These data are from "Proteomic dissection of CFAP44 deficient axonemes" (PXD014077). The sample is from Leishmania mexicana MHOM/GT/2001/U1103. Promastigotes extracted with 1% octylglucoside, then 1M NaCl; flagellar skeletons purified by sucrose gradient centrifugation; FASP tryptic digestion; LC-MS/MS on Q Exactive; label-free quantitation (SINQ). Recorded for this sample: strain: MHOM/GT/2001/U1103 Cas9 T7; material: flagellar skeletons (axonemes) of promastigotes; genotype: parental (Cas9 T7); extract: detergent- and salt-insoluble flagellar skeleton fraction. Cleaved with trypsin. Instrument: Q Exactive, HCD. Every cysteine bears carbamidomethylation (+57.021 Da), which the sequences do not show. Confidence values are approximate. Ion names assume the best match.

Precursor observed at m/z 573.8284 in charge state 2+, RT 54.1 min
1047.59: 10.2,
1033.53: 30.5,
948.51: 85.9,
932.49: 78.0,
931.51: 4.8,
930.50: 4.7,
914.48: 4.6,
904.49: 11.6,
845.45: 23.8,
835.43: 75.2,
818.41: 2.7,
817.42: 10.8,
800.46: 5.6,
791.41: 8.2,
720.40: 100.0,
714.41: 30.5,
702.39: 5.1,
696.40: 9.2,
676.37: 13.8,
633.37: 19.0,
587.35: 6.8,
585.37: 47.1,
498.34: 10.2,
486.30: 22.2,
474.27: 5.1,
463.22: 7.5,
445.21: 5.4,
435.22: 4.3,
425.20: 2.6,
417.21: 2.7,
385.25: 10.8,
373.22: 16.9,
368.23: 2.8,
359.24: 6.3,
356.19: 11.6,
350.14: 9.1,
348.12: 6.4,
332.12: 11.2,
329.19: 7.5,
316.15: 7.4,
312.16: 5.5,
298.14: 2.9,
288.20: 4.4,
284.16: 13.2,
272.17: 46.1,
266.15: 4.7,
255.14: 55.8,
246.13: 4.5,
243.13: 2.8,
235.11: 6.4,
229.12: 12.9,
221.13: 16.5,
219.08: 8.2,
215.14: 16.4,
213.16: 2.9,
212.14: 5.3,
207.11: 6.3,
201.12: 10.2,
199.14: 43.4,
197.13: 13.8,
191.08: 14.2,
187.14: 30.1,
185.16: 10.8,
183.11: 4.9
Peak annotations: y2 272.17 | y3 373.22 | y4 486.30 | y5 633.37 | y6 720.40 | y7 835.43 | y8 948.51 | y9 1047.59 | b2 199.14 | y2-NH3 255.14 | y3-NH3 356.19 | y6-H2O 702.39 | y7-H2O 817.42 | y7-NH3 818.41 | y8-H2O 930.50 | int(VI-CO) 185.16 | int(ID-CO) 201.12 | int(SF-CO) 207.11 | int(VI) 213.16 | int(ID) 229.12 | int(SF) 235.11 | int(IDS-H2O) 298.14 | int(IDS) 316.15 | int(DSF-H2O) 332.12 | int(DSF) 350.14 | int(IDSF) 463.22 | y8-H2O M+1 931.51
Call: VVIDSFITPR
Posterior probability: 99%
Modifications: none
Calculated mass: 1145.6445 Da
Error: -1.9 ppm
Intensity explained: 56%
Protein: Dynein arm light chain (LMXM_21_1020, E9AV86)
Organism: Leishmania mexicana
Order not shown by the fragments: P9-R10
Likely interfering peptide: ITSMESLLPR/2 at m/z 573.81, with b2 215.14 | y3 385.25 | y4 498.34 | y5 585.37 | y6 714.41 | y7 845.45 | y8 932.49 | y9 1033.53